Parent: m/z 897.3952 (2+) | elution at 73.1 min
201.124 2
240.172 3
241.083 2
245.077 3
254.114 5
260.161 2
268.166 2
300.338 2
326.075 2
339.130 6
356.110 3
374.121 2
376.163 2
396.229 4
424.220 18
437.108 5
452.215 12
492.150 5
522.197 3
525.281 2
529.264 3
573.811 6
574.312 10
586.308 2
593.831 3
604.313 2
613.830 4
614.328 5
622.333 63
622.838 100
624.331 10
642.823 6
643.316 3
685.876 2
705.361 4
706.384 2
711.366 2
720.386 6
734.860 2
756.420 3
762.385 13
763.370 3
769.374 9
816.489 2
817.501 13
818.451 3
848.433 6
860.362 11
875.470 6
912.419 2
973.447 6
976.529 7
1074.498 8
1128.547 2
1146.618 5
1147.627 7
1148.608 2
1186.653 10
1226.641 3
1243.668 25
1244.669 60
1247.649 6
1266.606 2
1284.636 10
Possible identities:
- ASS[Phospho]PSPLTIGT[Phospho]PESQR[Label:13C(6)]	95%
PTMs: phosphorylation on S3, phosphorylation on T11 and a heavy SILAC label on R16
Chemical formula: C62[13C]6H116N20O32P2
Error: +1.0 ppm
Source protein: mRNA-decapping enzyme 1A (DCP1A, Q9NPI6)
Position in protein: 521-536
Ions assigned: b3 (326.075), y3 (396.229), b5-H2O (492.150), y4 (525.281), y11-H3PO4++ (593.831), y5-H2O (604.313), y5 (622.333), y11++ (642.823), y13-H3PO4++ (685.876), y6-H3PO4 (705.361), y13++ (734.860), y7-H3PO4 (762.385), y14-H3PO4++ (769.374), y7 (860.362), y8-H3PO4 (875.470), y8 (973.447), y9-H3PO4 (976.529), y9 (1074.498), y11-H3PO4 (1186.653), y11-H2O (1266.606), y11 (1284.636)

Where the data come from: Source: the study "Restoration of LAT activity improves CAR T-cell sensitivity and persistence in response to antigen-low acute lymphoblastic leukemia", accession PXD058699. Derived from Homo sapiens. Recorded for this sample: strain: Jurkat (CD22BBz CAR clone) co-incubated with NALM6; material: cells; time: 15 min co-incubation; extract: phosphopeptides (TiO2 and Fe-NTA enrichment); fraction: high pH fraction 6. Protease for the digest: trypsin. Data were collected with HCD fragmentation on Q Exactive HF-X.